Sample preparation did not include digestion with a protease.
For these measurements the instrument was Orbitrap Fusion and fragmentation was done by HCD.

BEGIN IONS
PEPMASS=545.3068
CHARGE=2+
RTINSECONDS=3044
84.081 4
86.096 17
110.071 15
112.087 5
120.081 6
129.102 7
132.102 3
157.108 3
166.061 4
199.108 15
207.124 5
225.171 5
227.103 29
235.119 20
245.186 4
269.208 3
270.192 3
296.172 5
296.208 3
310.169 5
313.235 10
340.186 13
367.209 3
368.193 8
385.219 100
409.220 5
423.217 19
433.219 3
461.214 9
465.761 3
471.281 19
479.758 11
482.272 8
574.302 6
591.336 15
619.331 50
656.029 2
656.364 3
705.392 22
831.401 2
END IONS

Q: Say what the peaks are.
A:
b3 385.22
b5 619.33
int. PE 227.10
y6 705.39
int. PH 235.12
y4 471.28
b7 2+ 423.22
L/I immonium 86.10
a5 591.34
H immonium 110.07
int. PE-CO 199.11
int. PEL 340.19
b8 2+ 479.76
int. PHPE 461.21
b3-NH3 368.19
b4 482.27
int. PHPEL 574.30
R-NH3 immonium 112.09
int. PH-CO 207.12
b5 2+ 310.17
y2 245.19
b2 270.19
b3-H2O 367.21
y1 132.10

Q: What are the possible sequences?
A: RLDPHPELL - very strong

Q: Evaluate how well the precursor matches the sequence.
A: With a calculated m/z of 545.3062, the error comes to +1.1 ppm.

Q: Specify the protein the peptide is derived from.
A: Histone-lysine N-methyltransferase EHMT2 (EHMT2, Q96KQ7), residues 1191 to 1199.

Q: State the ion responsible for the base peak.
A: m/z 385.219 corresponds to b3, i.e. the first 3 residues (RLD), charge 1+.

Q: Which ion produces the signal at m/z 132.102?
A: m/z 132.102 corresponds to y1, i.e. the last residue (L), charge 1+.